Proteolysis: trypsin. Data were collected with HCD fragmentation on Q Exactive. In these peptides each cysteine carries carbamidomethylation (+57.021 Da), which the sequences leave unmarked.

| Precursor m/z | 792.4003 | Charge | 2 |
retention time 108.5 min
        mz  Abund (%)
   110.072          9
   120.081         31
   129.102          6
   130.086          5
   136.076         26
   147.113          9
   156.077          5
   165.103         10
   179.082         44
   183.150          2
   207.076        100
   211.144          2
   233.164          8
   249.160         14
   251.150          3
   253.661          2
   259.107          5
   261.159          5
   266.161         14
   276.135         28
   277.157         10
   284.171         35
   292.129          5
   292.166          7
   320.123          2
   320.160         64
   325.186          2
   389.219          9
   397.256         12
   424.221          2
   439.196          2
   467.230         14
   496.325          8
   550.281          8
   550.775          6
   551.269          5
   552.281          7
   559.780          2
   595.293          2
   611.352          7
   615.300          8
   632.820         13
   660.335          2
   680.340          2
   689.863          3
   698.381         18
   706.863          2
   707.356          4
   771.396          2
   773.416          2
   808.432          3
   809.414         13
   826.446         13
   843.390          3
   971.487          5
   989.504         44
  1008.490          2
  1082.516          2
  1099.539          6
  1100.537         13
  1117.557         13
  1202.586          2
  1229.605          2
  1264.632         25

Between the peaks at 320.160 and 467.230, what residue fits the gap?
gap=147.070; residue=phenylalanine (F); residue mass=147.068

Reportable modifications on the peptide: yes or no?
Yes, it bears carbamylation on the N-terminus.

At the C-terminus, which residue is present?
Lysine, symbol K.

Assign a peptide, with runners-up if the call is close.
[+43.0058]-YIFQYQSDVIHK
How sure: 90%
Other contenders: none found

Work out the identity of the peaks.
110.072 = Imm-H, 120.081 = Imm-F, 129.102 = y1-18, 130.086 = y1-17, 136.076 = Imm-Y, 147.113 = y1, 179.082 = a1, 207.076 = b1, 233.164 = int. IF-28, 251.150 = int. IH, 261.159 = int. IF, 266.161 = y2-18, 276.135 = int. FQ, 284.171 = y2, 292.129 = int. QY, 292.166 = a2, 320.160 = b2, 389.219 = int. IFQ, 397.256 = y3, 439.196 = int. FQY, 467.230 = b3, 496.325 = y4, 550.281 = y9-18^2, 550.775 = y9-17^2, 552.281 = int. IFQY, 595.293 = b4, 611.352 = y5, 632.820 = y10^2, 698.381 = y6, 808.432 = y7-18, 809.414 = y7-17, 826.446 = y7, 971.487 = y8-18, 989.504 = y8, 1100.537 = y9-17, 1117.557 = y9, 1264.632 = y10